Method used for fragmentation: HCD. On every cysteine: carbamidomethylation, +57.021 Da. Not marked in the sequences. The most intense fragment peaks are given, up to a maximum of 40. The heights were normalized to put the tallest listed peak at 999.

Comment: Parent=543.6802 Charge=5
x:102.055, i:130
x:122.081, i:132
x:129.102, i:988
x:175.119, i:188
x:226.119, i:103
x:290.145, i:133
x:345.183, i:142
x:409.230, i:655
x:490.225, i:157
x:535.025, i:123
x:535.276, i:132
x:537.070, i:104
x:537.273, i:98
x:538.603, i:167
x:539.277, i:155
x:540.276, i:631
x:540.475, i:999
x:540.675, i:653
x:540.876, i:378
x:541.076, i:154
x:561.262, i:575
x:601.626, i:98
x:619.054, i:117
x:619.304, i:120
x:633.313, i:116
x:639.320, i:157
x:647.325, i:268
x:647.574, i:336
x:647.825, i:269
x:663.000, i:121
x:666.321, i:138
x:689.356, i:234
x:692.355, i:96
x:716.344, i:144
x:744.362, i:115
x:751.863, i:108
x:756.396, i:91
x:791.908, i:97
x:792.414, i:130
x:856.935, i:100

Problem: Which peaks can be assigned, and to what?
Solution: p-NH3^5 iso1 540.475, y7^2 409.230, p-NH3^5 iso2 540.675, p-NH3^5 540.276, y5 561.262, p-NH3^5 iso3 540.876, y6 689.356, y1 175.119, y4 490.225, y17^3 639.320, y6^2 345.183, y2 290.145, Imm-E 102.055, b14^2 iso1 792.414, y18^3 663.000, b17^3 633.313, y16^3 601.626, b14^2 791.908, b13^2 756.396

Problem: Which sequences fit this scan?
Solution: KLDKENALDRAEQAEADKKAAEDR 0.99

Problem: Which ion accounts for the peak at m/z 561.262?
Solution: Assignment for m/z 561.262: y5, i.e. the last 5 residues (AAEDR), charge 1+.

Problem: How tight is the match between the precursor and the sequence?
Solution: m/z calculated: 543.6799. Resulting error: +0.6 ppm.